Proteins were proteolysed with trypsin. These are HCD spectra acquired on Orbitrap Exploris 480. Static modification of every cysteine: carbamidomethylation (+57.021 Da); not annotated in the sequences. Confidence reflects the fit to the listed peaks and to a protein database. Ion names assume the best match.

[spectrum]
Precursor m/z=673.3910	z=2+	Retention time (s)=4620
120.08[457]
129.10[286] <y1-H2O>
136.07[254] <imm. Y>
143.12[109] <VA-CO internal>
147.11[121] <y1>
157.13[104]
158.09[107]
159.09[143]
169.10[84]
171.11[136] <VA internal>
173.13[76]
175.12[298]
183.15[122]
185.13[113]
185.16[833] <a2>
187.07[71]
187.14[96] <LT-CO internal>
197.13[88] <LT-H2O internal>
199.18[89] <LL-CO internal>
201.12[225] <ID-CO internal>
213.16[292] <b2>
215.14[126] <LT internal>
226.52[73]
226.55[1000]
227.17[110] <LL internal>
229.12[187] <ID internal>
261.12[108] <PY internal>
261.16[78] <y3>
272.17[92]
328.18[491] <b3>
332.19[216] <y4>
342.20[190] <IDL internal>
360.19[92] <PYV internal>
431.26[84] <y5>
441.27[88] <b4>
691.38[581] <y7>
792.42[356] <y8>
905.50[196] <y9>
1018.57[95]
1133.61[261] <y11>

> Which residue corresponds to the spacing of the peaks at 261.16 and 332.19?
The gap is 71.03, which matches alanine (A), residue mass 71.04.

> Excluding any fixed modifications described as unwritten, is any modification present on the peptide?
Modifications to report: none.

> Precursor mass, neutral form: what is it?
1344.767 Da. Working: subtract the proton mass 1.00728 from the m/z, then multiply by 2.

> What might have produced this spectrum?
VIDLLTPYVAGGK, 99%

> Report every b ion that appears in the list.
b2, b3 and b4.